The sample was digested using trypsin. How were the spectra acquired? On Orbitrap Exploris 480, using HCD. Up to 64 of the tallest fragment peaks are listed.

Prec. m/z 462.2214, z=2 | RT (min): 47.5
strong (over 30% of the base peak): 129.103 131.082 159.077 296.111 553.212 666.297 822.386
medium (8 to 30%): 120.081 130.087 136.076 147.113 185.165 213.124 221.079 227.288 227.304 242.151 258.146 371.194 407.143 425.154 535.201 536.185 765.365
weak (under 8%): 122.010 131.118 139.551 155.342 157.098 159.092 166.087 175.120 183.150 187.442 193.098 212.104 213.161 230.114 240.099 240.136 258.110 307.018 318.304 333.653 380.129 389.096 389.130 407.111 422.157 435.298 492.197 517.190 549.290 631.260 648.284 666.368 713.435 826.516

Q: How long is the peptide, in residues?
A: Its length is 8 residues.

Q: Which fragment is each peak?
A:
  666.297 y5
  159.077 b2
  129.103 y1-H2O
  553.212 y4
  822.386 y7
  296.111 y2
  131.082 a2
  536.185 y4-NH3
  425.154 y3
  258.146 b3
  765.365 y6
  147.113 y1
  407.143 y3-H2O
  242.151 int. IQ
  535.201 y4-H2O
  185.165 int. VI-CO
  371.194 int. IQE
  130.087 y1-NH3
  258.110 int. QE
  240.136 b3-H2O
  333.653 y5 2+
  157.098 int. GV
  240.099 int. QE-H2O
  230.114 int. QE-CO
  213.161 int. VI
  648.284 y5-H2O

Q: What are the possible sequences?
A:
1. TGVIQEC(+45.99)K (confidence 0.99)

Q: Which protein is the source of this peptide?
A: Ribosomal protein S21 family protein (GHS1, A0A1I9LRJ3), residues 111 to 118; the same sequence is also encoded elsewhere (other genes: 4).

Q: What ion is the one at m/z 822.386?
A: Ion y7 is the peak at m/z 822.386: the last 7 residues (GVIQECK), charge 1+.